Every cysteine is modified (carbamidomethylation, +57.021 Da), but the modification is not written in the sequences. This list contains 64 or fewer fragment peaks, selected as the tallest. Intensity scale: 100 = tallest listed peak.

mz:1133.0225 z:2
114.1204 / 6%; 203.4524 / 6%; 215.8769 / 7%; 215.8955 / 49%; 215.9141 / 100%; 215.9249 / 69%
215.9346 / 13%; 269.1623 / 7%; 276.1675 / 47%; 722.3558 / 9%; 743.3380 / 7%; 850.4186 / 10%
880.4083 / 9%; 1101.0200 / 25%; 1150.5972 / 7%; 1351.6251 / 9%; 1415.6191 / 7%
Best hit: GYLGPPHQGPPM[+15.9949]HHASGHDTR
Chance of being right: 90%
Mods: oxidation on M12; Precursor error: +0.5 ppm; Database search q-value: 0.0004; Protein's organism: Homo sapiens; Measured neutral mass: 2264.030 Da; Order taken from the database: G1-H7, G9-H13, A15-D19, T20-R21
Fragment assignments: y2 = 276.1675; y7 = 743.3380; y8 = 880.4083; y13 = 1415.6191; b7 = 722.3558; b8 = 850.4186; y13-64 = 1351.6251; prec-64(2+) = 1101.0200

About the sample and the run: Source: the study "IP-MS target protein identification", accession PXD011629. Recorded for this sample: material: SDS-PAGE gel band of immunoprecipitate; treatment: immunoprecipitation with monoclonal antibody; extract: antibody pull-down, in-gel digest. Protease used: trypsin. Fragmentation was carried out by HCD.